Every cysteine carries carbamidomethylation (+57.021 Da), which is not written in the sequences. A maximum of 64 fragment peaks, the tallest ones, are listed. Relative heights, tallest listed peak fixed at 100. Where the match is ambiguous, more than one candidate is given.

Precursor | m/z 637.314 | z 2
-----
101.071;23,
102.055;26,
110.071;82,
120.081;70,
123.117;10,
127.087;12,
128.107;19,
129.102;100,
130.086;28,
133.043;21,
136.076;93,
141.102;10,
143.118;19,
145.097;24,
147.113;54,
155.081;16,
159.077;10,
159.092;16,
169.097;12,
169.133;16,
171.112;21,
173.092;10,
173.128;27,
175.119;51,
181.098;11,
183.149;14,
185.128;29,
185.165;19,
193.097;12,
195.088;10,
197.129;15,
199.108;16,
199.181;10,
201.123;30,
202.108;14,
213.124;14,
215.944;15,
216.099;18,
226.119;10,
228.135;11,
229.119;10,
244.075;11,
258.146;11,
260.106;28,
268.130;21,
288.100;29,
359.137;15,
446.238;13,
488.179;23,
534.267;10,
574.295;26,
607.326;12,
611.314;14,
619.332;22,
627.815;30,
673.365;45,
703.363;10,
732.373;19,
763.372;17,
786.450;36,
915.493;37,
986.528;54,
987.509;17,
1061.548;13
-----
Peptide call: [+26.0157]-TCAELVQEAAR (0.85)
Modifications: an acetaldehyde adduct on the N-terminus; Theoretical neutral mass: 1272.6132 Da; Share of listed intensity explained: 28%; Species: Mus musculus
Fragment annotation: 986.528 y9; 175.119 y1; 673.365 y6; 915.493 y8; 786.450 y7; 288.100 b2; 260.106 a2; 102.055 imm E; 574.295 y5; 101.071 imm Q; 488.179 b4; 133.043 imm C(cam); 359.137 b3; 446.238 y4

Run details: The sample was obtained from Mus musculus. Proteolysis: trypsin. The peptide ions were fragmented by HCD.